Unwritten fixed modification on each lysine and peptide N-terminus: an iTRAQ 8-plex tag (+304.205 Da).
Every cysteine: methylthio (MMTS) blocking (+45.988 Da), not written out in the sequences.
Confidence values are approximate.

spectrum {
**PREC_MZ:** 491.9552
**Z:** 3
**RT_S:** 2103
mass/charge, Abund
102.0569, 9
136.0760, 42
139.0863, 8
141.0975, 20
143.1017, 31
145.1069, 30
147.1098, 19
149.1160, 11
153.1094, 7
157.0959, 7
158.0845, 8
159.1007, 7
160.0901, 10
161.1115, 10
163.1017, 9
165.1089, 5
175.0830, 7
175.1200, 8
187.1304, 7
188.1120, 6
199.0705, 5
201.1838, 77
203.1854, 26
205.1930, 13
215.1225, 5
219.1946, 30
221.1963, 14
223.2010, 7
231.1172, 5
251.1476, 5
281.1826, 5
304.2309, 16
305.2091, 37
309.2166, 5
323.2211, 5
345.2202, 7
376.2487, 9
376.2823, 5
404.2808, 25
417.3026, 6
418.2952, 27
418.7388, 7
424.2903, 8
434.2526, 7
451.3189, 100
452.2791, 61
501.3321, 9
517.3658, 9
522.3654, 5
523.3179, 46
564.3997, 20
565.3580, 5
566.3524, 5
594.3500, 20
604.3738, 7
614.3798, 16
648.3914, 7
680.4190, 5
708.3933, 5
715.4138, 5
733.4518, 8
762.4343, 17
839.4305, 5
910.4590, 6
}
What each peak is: 451.3189: y1, 564.3997: y2, 452.2791: b1, 523.3179: b2, 594.3500: b3, 708.3933: b4, 910.4590: b6, 424.2903: a1, 566.3524: a3, 305.2091: cleaved tag
Call: FAANSDLK [confident]
Modifications: only the fixed ones
Elemental formula: C52[13C]14H108N16[15N]2O19
Monoisotopic mass: 1472.8449 Da
Share of listed intensity explained: 31%
Protein match: ADP-dependent glucokinase (ADPGK, Q9BRR6)
Protein positions: 167-174
Observed mass: 1472.844 Da
Order not shown by the fragments: S5-D6

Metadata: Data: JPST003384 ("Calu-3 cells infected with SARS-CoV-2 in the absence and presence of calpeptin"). The sample is from Homo sapiens. The study examines how the proteome of the human lung adenocarcinoma cell line Calu-3 changes on SARS-CoV-2 infection. Infection was done with and without calpeptin, a cysteine protease inhibitor that acts on the viral protease Mpro and on host cathepsin L and calpain. Each sample was fractionated, apparently by cation exchange, and the fractions were analysed by LC-MS/MS. Experimental condition: strain: Calu-3; material: cells. Enzyme: trypsin. Spectrometer: TripleTOF 5600.